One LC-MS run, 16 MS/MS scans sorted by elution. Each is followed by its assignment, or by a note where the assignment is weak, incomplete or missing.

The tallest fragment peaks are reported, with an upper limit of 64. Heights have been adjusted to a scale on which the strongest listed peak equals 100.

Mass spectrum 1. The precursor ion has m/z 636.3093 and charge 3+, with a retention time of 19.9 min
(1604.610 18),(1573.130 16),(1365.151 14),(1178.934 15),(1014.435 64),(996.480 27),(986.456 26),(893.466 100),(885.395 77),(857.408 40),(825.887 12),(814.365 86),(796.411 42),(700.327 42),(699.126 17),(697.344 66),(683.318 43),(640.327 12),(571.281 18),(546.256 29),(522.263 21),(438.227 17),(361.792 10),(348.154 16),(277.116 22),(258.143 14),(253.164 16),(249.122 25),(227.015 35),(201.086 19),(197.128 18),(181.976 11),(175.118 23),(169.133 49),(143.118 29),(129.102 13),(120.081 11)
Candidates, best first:
1) (cam)-LREDENAEPVGTTYQK, probability 0.60
2) LRE(cam)DENAEPVGTTYQK, probability 0.05
3) LRED(cam)ENAEPVGTTYQK, probability 0.05
Same sequence; the site is what is uncertain.
Marked peaks (first sequence): {"y1-H2O": 129.102, "a1": 143.118, "internal PV-CO": 169.133, "internal PV": 197.128, "internal AE": 201.086, "y2-NH3": 258.143, "y3": 438.227, "y4-NH3": 522.263, "b4": 571.281, "y5": 640.327, "y6": 697.344, "b5": 700.327, "y7": 796.411, "b6": 814.365, "a7": 857.408, "b7": 885.395, "y8": 893.466, "b8": 1014.435}

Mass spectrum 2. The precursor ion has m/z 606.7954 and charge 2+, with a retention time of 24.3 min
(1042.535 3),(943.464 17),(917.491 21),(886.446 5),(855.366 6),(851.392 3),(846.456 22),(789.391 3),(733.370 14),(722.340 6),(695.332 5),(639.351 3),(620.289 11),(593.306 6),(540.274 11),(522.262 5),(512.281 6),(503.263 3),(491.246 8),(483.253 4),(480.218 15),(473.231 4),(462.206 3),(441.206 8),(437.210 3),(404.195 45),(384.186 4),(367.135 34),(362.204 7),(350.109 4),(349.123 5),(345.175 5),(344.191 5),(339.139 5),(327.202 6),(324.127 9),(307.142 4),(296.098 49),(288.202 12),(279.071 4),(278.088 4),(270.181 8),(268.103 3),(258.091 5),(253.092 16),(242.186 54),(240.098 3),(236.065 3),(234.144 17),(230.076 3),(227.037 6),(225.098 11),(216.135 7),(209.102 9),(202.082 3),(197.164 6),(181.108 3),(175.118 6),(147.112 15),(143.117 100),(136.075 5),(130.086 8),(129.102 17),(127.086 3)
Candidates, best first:
1) (carb)-DHALLEEQSK, probability 0.75
Marked peaks: {"y1-H2O": 129.102, "y1-NH3": 130.086, "y1": 147.112, "y2-H2O": 216.135, "y2": 234.144, "a2": 268.103, "b2-H2O": 278.088, "b2": 296.098, "a3": 339.139, "y3-H2O": 344.191, "y3-NH3": 345.175, "b3-H2O": 349.123, "y3": 362.204, "b3": 367.135, "b4-H2O": 462.206, "y4-H2O": 473.231, "b4": 480.218, "y4": 491.246, "b5": 593.306, "y5": 620.289, "b6": 722.340, "y6": 733.370, "y7": 846.456, "b7": 851.392, "y8": 917.491}

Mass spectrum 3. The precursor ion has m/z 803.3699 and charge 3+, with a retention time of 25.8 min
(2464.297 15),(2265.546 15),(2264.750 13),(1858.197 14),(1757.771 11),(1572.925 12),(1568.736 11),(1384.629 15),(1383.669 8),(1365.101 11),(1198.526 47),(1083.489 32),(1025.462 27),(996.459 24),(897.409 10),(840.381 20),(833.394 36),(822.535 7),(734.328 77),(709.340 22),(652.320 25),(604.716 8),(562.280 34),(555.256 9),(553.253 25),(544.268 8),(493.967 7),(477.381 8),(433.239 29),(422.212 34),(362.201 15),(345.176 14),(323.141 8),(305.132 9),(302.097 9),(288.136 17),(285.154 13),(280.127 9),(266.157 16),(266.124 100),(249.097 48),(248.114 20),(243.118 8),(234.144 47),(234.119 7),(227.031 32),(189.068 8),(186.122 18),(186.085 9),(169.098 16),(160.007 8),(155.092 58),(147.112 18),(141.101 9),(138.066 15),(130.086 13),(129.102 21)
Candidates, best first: unidentified

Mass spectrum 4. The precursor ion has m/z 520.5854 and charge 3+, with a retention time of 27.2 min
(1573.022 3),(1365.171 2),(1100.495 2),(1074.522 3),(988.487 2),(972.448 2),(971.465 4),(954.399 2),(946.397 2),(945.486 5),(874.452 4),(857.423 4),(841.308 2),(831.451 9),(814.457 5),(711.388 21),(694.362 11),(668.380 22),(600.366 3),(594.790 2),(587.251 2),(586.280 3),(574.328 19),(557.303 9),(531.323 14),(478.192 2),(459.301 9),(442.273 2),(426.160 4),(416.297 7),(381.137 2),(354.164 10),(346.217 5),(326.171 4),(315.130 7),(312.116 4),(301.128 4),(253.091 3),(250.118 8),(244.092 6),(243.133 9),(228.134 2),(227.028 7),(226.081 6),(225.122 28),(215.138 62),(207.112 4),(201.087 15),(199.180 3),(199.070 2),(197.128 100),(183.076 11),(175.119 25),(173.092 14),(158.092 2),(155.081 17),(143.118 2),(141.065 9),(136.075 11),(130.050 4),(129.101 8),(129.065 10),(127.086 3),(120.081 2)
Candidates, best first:
1) ELEAENYHDIK(carb)R, probability 0.90
Mass error: -2.1 ppm
Share of listed intensity explained: 53%
Marked peaks: {"imm Y": 136.075, "y1-NH3": 158.092, "internal EA-CO": 173.092, "y1": 175.119, "internal EA-H2O": 183.076, "internal EA": 201.087, "a2": 215.138, "b2-H2O": 225.122, "internal EN-H2O": 226.081, "b2": 243.133, "internal EN": 244.092, "internal HD": 253.091, "internal YH": 301.128, "internal AEN": 315.130, "y2": 346.217, "b3-H2O": 354.164, "y3-NH3": 442.273, "y3": 459.301, "internal AENY": 478.192, "y4-NH3": 557.303, "y4": 574.328, "y9-NH3++": 586.280, "y9++": 594.790, "y5-NH3": 694.362, "y5": 711.388, "y6-NH3": 857.423, "y6": 874.452, "y7-NH3": 971.465, "y7": 988.487, "y8-NH3": 1100.495}

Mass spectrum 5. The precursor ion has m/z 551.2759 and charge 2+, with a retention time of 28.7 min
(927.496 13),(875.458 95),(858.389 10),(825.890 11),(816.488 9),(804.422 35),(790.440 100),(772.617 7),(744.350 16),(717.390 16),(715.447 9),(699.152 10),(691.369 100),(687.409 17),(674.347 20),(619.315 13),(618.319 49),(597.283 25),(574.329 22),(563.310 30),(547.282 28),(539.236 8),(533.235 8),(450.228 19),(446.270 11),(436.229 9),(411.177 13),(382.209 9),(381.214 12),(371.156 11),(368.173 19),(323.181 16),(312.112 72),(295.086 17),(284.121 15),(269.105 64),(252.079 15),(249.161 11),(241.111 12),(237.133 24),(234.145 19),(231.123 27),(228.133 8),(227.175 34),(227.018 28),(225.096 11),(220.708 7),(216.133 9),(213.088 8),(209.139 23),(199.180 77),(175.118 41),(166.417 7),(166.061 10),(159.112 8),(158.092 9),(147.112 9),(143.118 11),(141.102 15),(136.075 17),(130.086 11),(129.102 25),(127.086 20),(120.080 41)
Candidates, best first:
1) (carb)-MHVQLSTSR, probability 0.85
Mass error: -2.2 ppm
Share of listed intensity explained: 29%
Marked peaks: {"y1-NH3": 158.092, "y1": 175.118, "b2": 312.112, "b3": 411.177, "y4": 450.228, "b4": 539.236, "y5": 563.310, "y6-NH3": 674.347, "y6": 691.369, "y7": 790.440, "y8": 927.496}

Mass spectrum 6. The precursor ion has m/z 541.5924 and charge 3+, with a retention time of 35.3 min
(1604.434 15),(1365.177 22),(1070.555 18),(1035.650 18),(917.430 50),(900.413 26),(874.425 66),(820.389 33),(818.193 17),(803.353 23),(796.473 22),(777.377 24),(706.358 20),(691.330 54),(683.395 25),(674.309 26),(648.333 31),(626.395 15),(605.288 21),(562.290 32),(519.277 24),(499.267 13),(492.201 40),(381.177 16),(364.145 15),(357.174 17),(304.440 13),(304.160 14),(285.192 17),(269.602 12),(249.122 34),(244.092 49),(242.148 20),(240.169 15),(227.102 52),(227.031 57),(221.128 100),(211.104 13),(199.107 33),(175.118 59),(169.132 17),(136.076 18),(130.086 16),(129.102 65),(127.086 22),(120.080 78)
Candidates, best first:
1) TFDQLTPEESK(carb)ER, probability 0.90
Mass error: -1.9 ppm
Share of listed intensity explained: 52%
Marked peaks: {"imm F": 120.080, "y1": 175.118, "internal TP": 199.107, "a2": 221.128, "internal PE": 227.102, "internal QL": 242.148, "internal DQ": 244.092, "b2": 249.122, "y2": 304.160, "internal DQL": 357.174, "b3": 364.145, "b4": 492.201, "y4": 562.290, "b5": 605.288, "y5-NH3": 674.309, "y5": 691.330, "y6-NH3": 803.353, "y7": 917.430}

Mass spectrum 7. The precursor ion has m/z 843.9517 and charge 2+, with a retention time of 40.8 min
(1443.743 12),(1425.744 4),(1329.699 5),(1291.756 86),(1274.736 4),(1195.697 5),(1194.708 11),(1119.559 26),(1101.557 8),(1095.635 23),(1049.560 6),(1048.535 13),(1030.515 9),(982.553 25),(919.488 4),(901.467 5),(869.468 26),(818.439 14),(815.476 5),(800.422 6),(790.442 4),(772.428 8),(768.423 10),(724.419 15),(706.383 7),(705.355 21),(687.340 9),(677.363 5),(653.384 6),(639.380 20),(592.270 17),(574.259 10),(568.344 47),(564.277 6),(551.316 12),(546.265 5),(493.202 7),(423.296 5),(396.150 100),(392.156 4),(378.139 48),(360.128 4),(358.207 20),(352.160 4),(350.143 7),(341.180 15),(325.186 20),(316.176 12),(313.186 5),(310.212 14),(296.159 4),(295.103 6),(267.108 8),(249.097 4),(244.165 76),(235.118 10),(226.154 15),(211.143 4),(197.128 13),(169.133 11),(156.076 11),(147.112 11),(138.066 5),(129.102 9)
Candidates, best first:
1) EEHPVLLTEAPLNPK, probability 0.90
Mass error: -5.9 ppm
Share of listed intensity explained: 88%
Marked peaks: {"y1-H2O": 129.102, "y1": 147.112, "internal PV-CO": 169.133, "internal PV": 197.128, "internal PL": 211.143, "y2-H2O": 226.154, "internal HP": 235.118, "y2": 244.165, "internal EH-H2O": 249.097, "internal EH": 267.108, "internal PVL": 310.212, "internal PLN": 325.186, "y3-NH3": 341.180, "y3": 358.207, "b3-H2O": 378.139, "b3": 396.150, "internal PVLL": 423.296, "b4": 493.202, "y5-NH3": 551.316, "a5": 564.277, "y5": 568.344, "b5-H2O": 574.259, "b5": 592.270, "y6": 639.380, "internal PVLLTE": 653.384, "a6": 677.363, "b6-H2O": 687.340, "b6": 705.355, "y7": 768.423, "a7": 790.442, "b7-H2O": 800.422, "b7": 818.439, "y8": 869.468, "b8-H2O": 901.467, "b8": 919.488, "y9": 982.553, "b9-H2O": 1030.515, "b9": 1048.535, "y10": 1095.635, "b10-H2O": 1101.557, "b10": 1119.559, "y11": 1194.708, "y12-NH3": 1274.736, "y12": 1291.756, "b12": 1329.699, "b13-H2O": 1425.744, "b13": 1443.743}

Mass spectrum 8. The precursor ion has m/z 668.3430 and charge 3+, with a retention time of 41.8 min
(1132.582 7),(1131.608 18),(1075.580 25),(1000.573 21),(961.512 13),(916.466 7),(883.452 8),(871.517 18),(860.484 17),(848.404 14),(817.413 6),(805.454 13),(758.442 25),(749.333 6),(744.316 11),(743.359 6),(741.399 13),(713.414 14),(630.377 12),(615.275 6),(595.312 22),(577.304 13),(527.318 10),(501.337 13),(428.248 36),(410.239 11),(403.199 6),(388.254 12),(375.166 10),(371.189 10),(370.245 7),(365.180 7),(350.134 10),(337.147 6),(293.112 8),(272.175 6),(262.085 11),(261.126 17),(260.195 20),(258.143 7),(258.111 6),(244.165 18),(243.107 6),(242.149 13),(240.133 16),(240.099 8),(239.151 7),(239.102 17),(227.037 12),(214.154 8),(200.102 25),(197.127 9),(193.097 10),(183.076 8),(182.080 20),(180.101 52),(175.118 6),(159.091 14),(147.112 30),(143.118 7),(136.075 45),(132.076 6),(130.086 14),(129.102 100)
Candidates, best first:
1) AQK(carb)DEEKMEIQEIQLK, probability 0.55
2) (carb)-AQKDEEKMEIQEIQLK, probability 0.30
Same sequence; the site is what is uncertain.
Marked peaks (first sequence): {"y1-H2O": 129.102, "y1-NH3": 130.086, "y1": 147.112, "b2-NH3": 183.076, "b2": 200.102, "y2": 260.195, "y3-H2O": 370.245, "internal EIQ": 371.189, "y3": 388.254, "y4": 501.337, "b5": 615.275, "y5": 630.377, "b6": 744.316, "y6": 758.442, "y7": 871.517, "y8": 1000.573, "y9": 1131.608}

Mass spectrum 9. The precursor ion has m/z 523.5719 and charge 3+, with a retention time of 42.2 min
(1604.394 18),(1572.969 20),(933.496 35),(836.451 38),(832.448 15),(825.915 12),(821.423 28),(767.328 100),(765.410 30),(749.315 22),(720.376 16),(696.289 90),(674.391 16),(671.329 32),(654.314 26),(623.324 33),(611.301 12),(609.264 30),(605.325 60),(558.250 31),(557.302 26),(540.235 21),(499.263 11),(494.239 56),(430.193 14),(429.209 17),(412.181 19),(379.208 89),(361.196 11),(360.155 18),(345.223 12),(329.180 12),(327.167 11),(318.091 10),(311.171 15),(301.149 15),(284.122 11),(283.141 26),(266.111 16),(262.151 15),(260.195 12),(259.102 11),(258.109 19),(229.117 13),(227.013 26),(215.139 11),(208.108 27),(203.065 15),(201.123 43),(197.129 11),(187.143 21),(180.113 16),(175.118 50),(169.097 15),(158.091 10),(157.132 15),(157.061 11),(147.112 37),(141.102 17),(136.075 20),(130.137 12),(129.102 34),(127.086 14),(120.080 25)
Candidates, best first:
1) (carb)-EKEQLMASDDFGR, probability 0.75
2) EK(carb)EQLMASDDFGR, probability 0.15
Same sequence; the site is what is uncertain.
Marked peaks (first sequence): {"imm F": 120.080, "y1-NH3": 158.091, "y1": 175.118, "internal SD": 203.065, "internal EQ": 258.109, "b2-H2O": 283.141, "b2-NH3": 284.122, "b2": 301.149, "internal SDD": 318.091, "b5-H2O++": 327.167, "y3-H2O": 361.196, "y3": 379.208, "b3-H2O": 412.181, "b3": 430.193, "y4": 494.239, "b4-H2O": 540.235, "b4": 558.250, "y5": 609.264, "b5-NH3": 654.314, "b5": 671.329, "y6": 696.289, "y7-H2O": 749.315, "y7": 767.328}

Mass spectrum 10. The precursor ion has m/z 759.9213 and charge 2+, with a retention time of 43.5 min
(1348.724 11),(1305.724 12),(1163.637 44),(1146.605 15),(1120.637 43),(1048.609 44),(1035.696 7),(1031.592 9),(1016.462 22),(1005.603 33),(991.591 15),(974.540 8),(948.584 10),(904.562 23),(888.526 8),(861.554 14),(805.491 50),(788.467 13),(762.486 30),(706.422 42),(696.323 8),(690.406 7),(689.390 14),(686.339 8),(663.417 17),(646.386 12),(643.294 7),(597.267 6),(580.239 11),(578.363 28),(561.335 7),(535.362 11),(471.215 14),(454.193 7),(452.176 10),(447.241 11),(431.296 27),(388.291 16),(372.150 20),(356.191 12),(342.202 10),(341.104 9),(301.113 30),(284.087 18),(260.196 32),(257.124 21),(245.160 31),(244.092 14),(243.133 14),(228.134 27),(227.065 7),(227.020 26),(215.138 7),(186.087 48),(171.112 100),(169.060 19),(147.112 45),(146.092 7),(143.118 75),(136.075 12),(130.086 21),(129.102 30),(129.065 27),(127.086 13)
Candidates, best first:
1) VAGQDGSVVQFK(carb)IK, probability 0.90
Mass error: +5.2 ppm
Share of listed intensity explained: 65%
Marked peaks: {"internal AG": 129.065, "y1-H2O": 129.102, "y1-NH3": 130.086, "a2": 143.118, "y1": 147.112, "b2": 171.112, "internal GQ": 186.087, "b3": 228.134, "internal QD": 244.092, "internal AGQ": 257.124, "y2": 260.196, "internal GQD": 301.113, "b4": 356.191, "internal AGQD": 372.150, "y3": 431.296, "b5-NH3": 454.193, "b5": 471.215, "y4-NH3": 561.335, "y4": 578.363, "b7-H2O": 597.267, "y5-NH3": 689.390, "b8-H2O": 696.323, "y5": 706.422, "y6-NH3": 788.467, "y6": 805.491, "y7": 904.562, "y8": 991.591, "y9-NH3": 1031.592, "y9": 1048.609, "y10-NH3": 1146.605, "y10": 1163.637, "y12": 1348.724}

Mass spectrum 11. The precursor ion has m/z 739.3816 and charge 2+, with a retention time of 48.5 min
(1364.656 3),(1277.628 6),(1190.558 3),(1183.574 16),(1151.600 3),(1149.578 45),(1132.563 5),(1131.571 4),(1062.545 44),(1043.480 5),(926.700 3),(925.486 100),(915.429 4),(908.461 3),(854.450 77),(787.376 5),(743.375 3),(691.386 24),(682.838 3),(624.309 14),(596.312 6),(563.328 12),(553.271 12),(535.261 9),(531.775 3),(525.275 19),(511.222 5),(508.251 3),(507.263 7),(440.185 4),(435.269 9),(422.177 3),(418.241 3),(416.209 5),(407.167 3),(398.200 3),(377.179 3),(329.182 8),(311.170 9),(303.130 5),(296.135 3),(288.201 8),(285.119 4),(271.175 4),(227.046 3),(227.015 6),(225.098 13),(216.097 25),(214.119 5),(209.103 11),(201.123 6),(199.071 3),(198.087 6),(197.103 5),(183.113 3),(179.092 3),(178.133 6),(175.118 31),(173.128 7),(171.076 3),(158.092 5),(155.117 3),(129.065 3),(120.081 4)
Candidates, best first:
1) LSQSHAYQQFLR, probability 0.99
Mass error: +0.9 ppm
Share of listed intensity explained: 87%
Marked peaks: {"imm F": 120.081, "y1-NH3": 158.092, "a2": 173.128, "y1": 175.118, "b2-H2O": 183.113, "internal SH-CO": 197.103, "internal SQ-H2O": 198.087, "b2": 201.123, "internal HA": 209.103, "internal SQ": 216.097, "internal SH": 225.098, "y2-NH3": 271.175, "internal SQS-H2O": 285.119, "y2": 288.201, "internal SHA": 296.135, "internal SQS": 303.130, "b3-H2O": 311.170, "b3": 329.182, "b4-H2O": 398.200, "b4": 416.209, "y3-NH3": 418.241, "y3": 435.269, "internal SQSH": 440.185, "a5": 525.275, "y8++": 531.775, "b5-H2O": 535.261, "b5": 553.271, "y4": 563.328, "a6": 596.312, "b6": 624.309, "y11++": 682.838, "y5": 691.386, "b7": 787.376, "y6": 854.450, "y7-NH3": 908.461, "b8": 915.429, "y7": 925.486, "b9": 1043.480, "y8": 1062.545, "y9-H2O": 1131.571, "y9": 1149.578, "b10": 1190.558, "y10": 1277.628, "y11": 1364.656}

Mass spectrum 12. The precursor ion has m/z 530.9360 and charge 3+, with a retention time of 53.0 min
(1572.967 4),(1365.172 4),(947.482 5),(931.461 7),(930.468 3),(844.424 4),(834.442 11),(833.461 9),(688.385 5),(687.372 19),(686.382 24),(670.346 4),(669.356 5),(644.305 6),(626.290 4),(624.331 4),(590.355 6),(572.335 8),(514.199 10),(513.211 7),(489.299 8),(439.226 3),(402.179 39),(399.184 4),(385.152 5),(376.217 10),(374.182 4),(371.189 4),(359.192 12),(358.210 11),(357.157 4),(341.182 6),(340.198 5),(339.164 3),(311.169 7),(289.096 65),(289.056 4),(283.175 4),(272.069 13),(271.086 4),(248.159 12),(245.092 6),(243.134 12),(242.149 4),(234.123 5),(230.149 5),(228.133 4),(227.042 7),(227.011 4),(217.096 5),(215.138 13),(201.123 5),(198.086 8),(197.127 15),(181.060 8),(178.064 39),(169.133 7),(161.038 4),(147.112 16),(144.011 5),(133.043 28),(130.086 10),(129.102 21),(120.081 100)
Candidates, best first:
1) C(cam)QLEINFNT(-h2o)LQTK, probability 0.85
Mass error: -0.6 ppm
Share of listed intensity explained: 74%
Marked peaks: {"imm F": 120.081, "y1-H2O": 129.102, "y1-NH3": 130.086, "a1": 133.043, "y1": 147.112, "internal T(-h2o)L-CO": 169.133, "internal T(-h2o)L": 197.127, "internal NT(-h2o)": 198.086, "internal LE-CO": 215.138, "internal IN": 228.133, "y2-H2O": 230.149, "internal QL": 242.149, "internal LE": 243.134, "y2": 248.159, "b2-H2O": 271.086, "b2-NH3": 272.069, "b2": 289.096, "internal NT(-h2o)L": 311.169, "y3-H2O": 358.210, "y3-NH3": 359.192, "internal QLE": 371.189, "a3": 374.182, "y3": 376.217, "b3-NH3": 385.152, "b3": 402.179, "internal NT(-h2o)LQ": 439.226, "y4": 489.299, "b4-H2O": 513.211, "b4-NH3": 514.199, "y5": 572.335, "b5-H2O": 626.290, "b5": 644.305, "y6-NH3": 669.356, "y6": 686.382, "y7": 833.461, "y8-NH3": 930.468, "y8": 947.482}

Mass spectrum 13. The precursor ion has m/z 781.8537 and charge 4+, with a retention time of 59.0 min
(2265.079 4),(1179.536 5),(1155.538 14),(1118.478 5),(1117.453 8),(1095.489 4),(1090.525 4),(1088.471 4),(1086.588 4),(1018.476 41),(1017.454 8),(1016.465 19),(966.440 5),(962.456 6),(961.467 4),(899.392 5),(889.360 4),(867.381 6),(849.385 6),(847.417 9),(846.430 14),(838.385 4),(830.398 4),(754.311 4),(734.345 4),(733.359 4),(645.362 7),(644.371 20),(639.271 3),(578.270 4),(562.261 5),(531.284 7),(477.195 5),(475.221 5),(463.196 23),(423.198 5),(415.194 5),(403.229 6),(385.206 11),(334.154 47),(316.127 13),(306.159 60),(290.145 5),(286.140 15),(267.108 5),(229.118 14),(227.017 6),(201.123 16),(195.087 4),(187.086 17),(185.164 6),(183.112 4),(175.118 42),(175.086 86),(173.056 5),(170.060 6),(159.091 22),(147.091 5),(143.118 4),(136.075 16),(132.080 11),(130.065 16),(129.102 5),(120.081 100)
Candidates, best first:
1) FWEVISDEHGIDPTGTYHGDSDLQLDR with a sodium ion in place of a proton (+21.982 Da); the site is not settled, probability 0.90
Marked peaks: {"imm F": 120.081, "imm Y": 136.075, "imm W": 159.091, "internal GD": 173.056, "y1": 175.118, "internal IS-H2O": 183.112, "internal HG": 195.087, "internal IS": 201.123, "internal EV": 229.118, "internal EH": 267.108, "internal GID": 286.140, "y2": 290.145, "a2": 306.159, "internal WE": 316.127, "b2": 334.154, "y3": 403.229, "internal WEV": 415.194, "internal HGID": 423.198, "b3": 463.196, "y4": 531.284, "b4": 562.261, "y10++": 578.270, "y5": 644.371, "y7": 846.430, "b7": 899.392, "y8": 961.467, "y9": 1018.476, "y10": 1155.538}

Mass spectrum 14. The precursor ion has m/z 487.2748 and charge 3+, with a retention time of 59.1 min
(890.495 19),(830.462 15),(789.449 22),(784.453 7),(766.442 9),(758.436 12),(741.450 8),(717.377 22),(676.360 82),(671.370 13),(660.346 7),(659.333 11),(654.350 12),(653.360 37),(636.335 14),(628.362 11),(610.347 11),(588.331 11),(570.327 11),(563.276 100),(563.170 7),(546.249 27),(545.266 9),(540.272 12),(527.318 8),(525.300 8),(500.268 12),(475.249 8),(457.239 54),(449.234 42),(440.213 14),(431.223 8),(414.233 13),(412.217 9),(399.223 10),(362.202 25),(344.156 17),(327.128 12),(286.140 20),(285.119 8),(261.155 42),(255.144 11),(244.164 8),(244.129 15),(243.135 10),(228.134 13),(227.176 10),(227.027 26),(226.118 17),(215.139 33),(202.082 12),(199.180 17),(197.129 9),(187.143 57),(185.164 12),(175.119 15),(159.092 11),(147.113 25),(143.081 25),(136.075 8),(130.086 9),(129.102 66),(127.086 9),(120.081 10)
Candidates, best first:
1) (carb)-KGDILTLLNSTNK, probability 0.85
Mass error: -1.1 ppm
Share of listed intensity explained: 71%
Marked peaks: {"y1-H2O": 129.102, "y1-NH3": 130.086, "y1": 147.113, "internal LT-CO": 187.143, "internal LT-H2O": 197.129, "internal IL-CO": 199.180, "internal NS": 202.082, "internal LT": 215.139, "internal IL": 227.176, "internal LN": 228.134, "y2-NH3": 244.129, "y2": 261.155, "internal GDI": 286.140, "b3-NH3": 327.128, "b3": 344.156, "y3": 362.202, "internal GDIL": 399.223, "y4-H2O": 431.223, "b4-NH3": 440.213, "y4": 449.234, "b4": 457.239, "y5-H2O": 545.266, "y5-NH3": 546.249, "y5": 563.276, "b5": 570.327, "b6-H2O": 653.360, "b6-NH3": 654.350, "y6-NH3": 659.333, "b6": 671.370, "y6": 676.360, "b7-H2O": 766.442, "b7": 784.453, "y7": 789.449, "y8": 890.495}

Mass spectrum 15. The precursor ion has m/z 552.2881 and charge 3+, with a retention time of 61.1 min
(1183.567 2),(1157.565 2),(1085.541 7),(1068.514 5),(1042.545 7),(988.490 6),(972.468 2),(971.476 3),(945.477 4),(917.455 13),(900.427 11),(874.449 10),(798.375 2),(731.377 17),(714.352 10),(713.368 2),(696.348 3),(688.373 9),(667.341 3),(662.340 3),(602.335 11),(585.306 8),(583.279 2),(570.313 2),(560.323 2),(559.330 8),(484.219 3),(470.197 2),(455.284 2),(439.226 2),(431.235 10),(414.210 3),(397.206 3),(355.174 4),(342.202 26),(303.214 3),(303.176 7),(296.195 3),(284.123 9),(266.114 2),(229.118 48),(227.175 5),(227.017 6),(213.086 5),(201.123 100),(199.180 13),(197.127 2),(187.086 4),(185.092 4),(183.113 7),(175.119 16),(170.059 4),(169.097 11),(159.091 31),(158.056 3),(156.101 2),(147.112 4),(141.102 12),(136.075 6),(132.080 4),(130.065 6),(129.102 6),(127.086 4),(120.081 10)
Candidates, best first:
1) DLLLDPAWEK(carb)QQR, probability 0.90
Mass error: -3.0 ppm
Share of listed intensity explained: 74%
Marked peaks: {"internal PA-CO": 141.102, "imm W": 159.091, "internal PA": 169.097, "y1": 175.119, "internal DP-CO": 185.092, "internal LL-CO": 199.180, "a2": 201.123, "internal DP": 213.086, "internal LL": 227.175, "b2": 229.118, "internal DPA": 284.123, "y2": 303.176, "b3": 342.202, "internal PAW": 355.174, "internal LDPA": 397.206, "y3-NH3": 414.210, "y3": 431.235, "b4": 455.284, "internal PAWE": 484.219, "b5": 570.313, "y4-NH3": 585.306, "y4": 602.335, "y5-H2O": 713.368, "y5-NH3": 714.352, "y5": 731.377, "y6-NH3": 900.427, "y6": 917.455, "y7-NH3": 971.476, "y7": 988.490, "y8-NH3": 1068.514, "y8": 1085.541}

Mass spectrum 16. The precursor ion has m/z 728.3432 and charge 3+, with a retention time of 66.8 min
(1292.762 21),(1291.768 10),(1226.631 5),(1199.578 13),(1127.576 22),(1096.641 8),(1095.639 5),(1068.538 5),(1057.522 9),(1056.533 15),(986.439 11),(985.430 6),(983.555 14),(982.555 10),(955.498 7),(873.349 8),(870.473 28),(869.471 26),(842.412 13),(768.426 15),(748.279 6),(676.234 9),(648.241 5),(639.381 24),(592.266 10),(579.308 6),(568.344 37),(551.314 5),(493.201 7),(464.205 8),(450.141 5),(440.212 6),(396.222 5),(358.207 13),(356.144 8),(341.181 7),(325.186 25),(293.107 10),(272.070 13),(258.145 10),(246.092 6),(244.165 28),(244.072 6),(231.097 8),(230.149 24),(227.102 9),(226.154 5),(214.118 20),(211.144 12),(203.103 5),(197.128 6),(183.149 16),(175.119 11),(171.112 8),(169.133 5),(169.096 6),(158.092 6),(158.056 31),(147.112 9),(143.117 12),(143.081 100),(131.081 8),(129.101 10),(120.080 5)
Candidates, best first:
1) (carb)-NMDPLNDNVATLLHQSSDR, probability 0.80
Marked peaks: {"b1": 158.056, "y1-NH3": 158.092, "y1": 175.119, "b2-NH3": 272.070, "y4": 464.205, "y5": 592.266, "y7": 842.412, "y8": 955.498, "y9": 1056.533, "y10": 1127.576, "y11": 1226.631}

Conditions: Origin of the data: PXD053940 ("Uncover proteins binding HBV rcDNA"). The sample material stems from Homo sapiens. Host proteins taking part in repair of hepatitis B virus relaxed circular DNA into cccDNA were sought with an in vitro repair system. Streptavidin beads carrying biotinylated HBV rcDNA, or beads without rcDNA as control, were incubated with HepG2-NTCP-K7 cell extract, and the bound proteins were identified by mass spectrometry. Conditions of this sample: strain: HepG2-NTCP-K7; material: cell extract; time: 5 min; extract: streptavidin bead pull-down, urea elution. Protease used: trypsin. The instrument was Orbitrap Exploris 480, and the fragmentation method was HCD.